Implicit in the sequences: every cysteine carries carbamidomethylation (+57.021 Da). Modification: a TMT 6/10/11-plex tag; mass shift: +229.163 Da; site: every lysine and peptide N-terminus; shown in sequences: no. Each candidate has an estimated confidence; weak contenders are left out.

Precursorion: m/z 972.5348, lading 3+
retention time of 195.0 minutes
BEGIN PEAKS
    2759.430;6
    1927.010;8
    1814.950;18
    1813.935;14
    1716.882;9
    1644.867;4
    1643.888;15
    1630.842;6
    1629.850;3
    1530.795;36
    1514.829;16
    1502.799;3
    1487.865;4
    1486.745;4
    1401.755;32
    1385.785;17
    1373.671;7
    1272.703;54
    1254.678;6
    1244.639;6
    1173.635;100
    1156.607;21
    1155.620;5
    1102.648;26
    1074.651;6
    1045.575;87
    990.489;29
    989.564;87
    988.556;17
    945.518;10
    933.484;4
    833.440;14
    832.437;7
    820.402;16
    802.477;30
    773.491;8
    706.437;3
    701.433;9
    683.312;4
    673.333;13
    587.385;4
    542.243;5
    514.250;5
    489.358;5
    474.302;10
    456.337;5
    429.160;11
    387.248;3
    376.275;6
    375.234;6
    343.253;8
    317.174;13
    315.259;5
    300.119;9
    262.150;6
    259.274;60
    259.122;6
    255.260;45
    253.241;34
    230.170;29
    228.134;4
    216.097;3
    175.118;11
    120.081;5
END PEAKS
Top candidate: AKDTDLPSDELVQGWTNIVLSR (0.99)
Modified residues: only the fixed ones
Chemical formula: C123[13C]8H213N31[15N]2O41
Precursor error: +0.7 ppm
Backbone bonds with an ion: 18 of 21
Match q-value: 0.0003
Source protein: Laminin G domain-containing protein (MGAL_10B092396A, A0A8B6CD52)
Protein positions: 161-182
Order not shown by the fragments: A1-D3, T4-D5
Fragment matches:
y1	175.118
internal TN	216.097
internal VQ	228.134
whole tag	230.170
y2	262.150
internal PSD	300.119
y3	375.234
b3++	387.248
internal PSDE	429.160
y4	474.302
internal PSDEL	542.243
y5	587.385
y6	701.433
b3	773.491
y7	802.477
y8	988.556
b5	989.564
y9	1045.575
a6	1074.651
b6	1102.648
y10-H2O	1155.620
y10-NH3	1156.607
y10	1173.635
y11-H2O	1254.678
y11	1272.703
y12	1385.785
b9	1401.755
a10	1502.799
y13	1514.829
b10	1530.795
y14	1629.850
y14 isotope	1630.842
b11	1643.888
y15	1716.882
y16	1813.935
y16 isotope	1814.950
y17	1927.010

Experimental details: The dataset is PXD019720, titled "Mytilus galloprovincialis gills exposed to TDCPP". The sample comes from Mytilus galloprovincialis. Recorded for this sample: run type: fraction series; material: gills; mixed conditions: control, solvent control (acetone) and TDCPP 10 µg/L at 7 and 28 days; extract: high pH reversed-phase peptide fraction; fraction: fraction 6. The proteins were cleaved with trypsin. Instrument used: LTQ Orbitrap Elite.